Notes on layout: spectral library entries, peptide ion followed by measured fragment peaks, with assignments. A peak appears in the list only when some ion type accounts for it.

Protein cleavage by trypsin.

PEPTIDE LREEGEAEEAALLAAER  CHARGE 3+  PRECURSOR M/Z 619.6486
127.09;11 (b2-NH3²⁺)
143.08;6 (int(AA))
157.13;10 (int(AL-CO))
158.09;10 (y1-NH3)
173.09;11 (int(EA-CO))
175.12;70 (y1)
185.13;10 (int(AL))
187.07;8 (int(EG))
199.18;9 (int(LL-CO))
201.09;28 (int(EA))
227.18;6 (int(LL))
241.08;10 (int(EE-H2O))
256.16;6 (int(AAL))
259.09;15 (int(EE))
287.13;8 (y2-NH3)
304.16;9 (y2)
312.12;8 (int(EAE-H2O))
330.13;11 (int(EAE))
358.17;9 (y3-NH3)
375.20;33 (y3)
393.19;6 (b7²⁺)
429.21;6 (y4-NH3)
446.23;93 (y4)
457.71;10 (b8²⁺)
522.24;17 (b9²⁺)
528.28;9 (b4)
557.75;8 (b10²⁺)
559.32;100 (y5)
585.30;5 (b5)
672.40;57 (y6)
686.35;9 (a6)
714.34;39 (b6)
743.44;48 (y7)
757.39;7 (a7)
785.38;40 (b7)
814.48;28 (y8)
886.43;7 (a8)
914.42;45 (b8)
943.52;13 (y9)
1015.47;7 (a9)
1043.46;31 (b9)
1114.50;13 (b10)
1157.54;15 (a11)
1185.54;33 (b11)
1270.62;6 (a12)
1298.62;9 (b12)
How sure: 0.99

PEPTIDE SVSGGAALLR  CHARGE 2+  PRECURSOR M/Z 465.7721
145.06;3 (int(SG))
158.09;5 (y1-NH3)
159.11;100 (a2)
169.10;3 (b2-H2O)
175.12;28 (y1)
187.11;77 (b2)
202.08;4 (int(SGG))
271.18;4 (y2-NH3)
384.26;3 (y3-NH3)
401.29;4 (y3)
472.32;7 (y4)
600.38;9 (y6)
657.40;13 (y7)
744.44;64 (y8)
How sure: 0.99

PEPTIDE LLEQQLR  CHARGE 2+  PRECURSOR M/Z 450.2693
158.09;5 (y1-NH3)
175.12;43 (y1)
199.18;67 (a2)
215.14;14 (int(LE-CO))
227.18;16 (b2)
243.13;5 (int(LE))
288.20;14 (y2)
399.24;12 (y3-NH3)
416.26;11 (y3)
527.29;8 (y4-NH3)
544.32;30 (y4)
655.35;9 (y5-H2O)
656.34;4 (y5-NH3)
673.36;100 (y5)
786.44;30 (y6)
How sure: 0.99